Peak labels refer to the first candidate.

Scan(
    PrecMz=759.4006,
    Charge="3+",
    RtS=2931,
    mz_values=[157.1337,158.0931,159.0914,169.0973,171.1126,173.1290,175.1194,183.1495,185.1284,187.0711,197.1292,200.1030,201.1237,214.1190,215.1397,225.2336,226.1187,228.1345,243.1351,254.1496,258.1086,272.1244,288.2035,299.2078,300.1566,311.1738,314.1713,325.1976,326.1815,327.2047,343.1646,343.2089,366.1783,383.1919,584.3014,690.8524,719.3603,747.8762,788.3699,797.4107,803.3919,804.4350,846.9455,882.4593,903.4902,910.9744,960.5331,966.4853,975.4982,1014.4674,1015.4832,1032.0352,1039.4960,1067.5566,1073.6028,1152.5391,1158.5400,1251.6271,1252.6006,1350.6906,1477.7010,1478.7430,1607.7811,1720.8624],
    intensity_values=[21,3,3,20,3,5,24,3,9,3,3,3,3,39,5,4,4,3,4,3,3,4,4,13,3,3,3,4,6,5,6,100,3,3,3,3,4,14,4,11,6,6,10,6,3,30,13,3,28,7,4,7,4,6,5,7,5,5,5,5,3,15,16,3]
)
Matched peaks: {"175.12": "y1 +R", "343.21": "y3 +PA", "366.18": "y6^2 +WSD", "788.37": "y7 +G", "1014.47": "y9 +PE", "690.85": "y12^2 +PRL", "719.36": "y13^2 +G", "747.88": "y14^2 +G", "797.41": "y15^2 +V", "846.95": "y16^2 +V", "882.46": "y17^2 +A", "910.97": "y18^2 +G", "975.50": "y19^2 +E", "1032.04": "y20^2 +I", "1067.56": "y21^2 +A", "214.12": "b3 +AAA", "327.20": "b4 +I", "584.30": "b7 +EGA", "158.09": "y1-17", "325.20": "y3-18", "326.18": "y3-17", "1477.70": "y14-17", "966.49": "y19-18^2", "299.21": "a4", "157.13": "internal-AI-28", "169.10": "internal-PA", "171.11": "internal-AV", "185.13": "internal-AI", "187.07": "internal-EG", "215.14": "internal-IE-28", "228.13": "internal-GAV", "243.14": "internal-IE", "258.11": "internal-EGA", "300.16": "internal-IEG", "311.17": "internal-VGGP", "314.17": "internal-AIE", "159.09": "imm(W)"}
Candidate: AAAIEGAVVGGPRLPEGWSDPAR
Posterior probability: 99%
Also possible: none
Monoisotopic mass: 2275.1709 Da; Share of listed intensity explained: 74%; Backbone bonds with an ion: 15 of 22; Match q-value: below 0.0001; Precursor neutral mass: 2275.180 Da

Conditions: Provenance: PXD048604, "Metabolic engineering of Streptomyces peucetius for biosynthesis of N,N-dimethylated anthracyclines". Biological source: Streptomyces peucetius subsp. caesius. The peptides result from digestion with trypsin. Tandem mass spectra were obtained on Q Exactive HF by means of HCD fragmentation.